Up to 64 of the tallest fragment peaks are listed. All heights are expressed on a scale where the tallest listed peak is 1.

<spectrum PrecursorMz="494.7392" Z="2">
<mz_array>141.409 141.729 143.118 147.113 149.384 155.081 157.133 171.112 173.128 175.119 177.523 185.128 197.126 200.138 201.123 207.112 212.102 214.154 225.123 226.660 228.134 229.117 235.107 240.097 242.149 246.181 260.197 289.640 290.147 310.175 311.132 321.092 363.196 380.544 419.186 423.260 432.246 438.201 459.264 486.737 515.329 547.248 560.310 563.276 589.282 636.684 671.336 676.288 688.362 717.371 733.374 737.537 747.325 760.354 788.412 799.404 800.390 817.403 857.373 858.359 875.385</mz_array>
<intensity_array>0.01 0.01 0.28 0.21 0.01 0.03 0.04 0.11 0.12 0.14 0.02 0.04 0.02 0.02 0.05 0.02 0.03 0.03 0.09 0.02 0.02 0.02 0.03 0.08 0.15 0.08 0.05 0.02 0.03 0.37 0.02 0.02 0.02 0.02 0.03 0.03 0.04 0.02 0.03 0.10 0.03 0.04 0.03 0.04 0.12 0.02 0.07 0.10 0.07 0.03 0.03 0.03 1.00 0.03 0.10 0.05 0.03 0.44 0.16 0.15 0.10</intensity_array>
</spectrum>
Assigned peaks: y1 at 175.119 | y2 at 290.147 | y3 at 419.186 | y4 at 547.248 | y5 at 676.288 | y6 at 747.325 | y7 at 875.385 | y7++ at 438.201 | b2 at 242.149 | y7-H2O at 857.373 | y7-NH3 at 858.359 | b2-NH3 at 225.123 | a2 at 214.154
ID: LQAEQEDR, very strong
Modified residues: none
Calculated mass: 987.4621 Da
Matched intensity: 40%
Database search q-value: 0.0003
Protein match: Vigilin (HDLBP, Q00341)
Species: Homo sapiens
Residues whose order the peaks leave open: none

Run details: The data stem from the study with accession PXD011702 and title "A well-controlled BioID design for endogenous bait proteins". The sample analysed here came from Homo sapiens. Experimental condition: strain: HCT116; material: cells; treatment: doxorubicin and biotin; dose: doxorubicin 1 µM; biotin 50 µM; time: 24 h; medium: McCoy's 5A with dialyzed FBS; extract: streptavidin enrichment of biotinylated proteins. Proteolytic enzyme: trypsin. The data come from Q Exactive. The software merged each recognised isotope cluster into one peak at charge 1.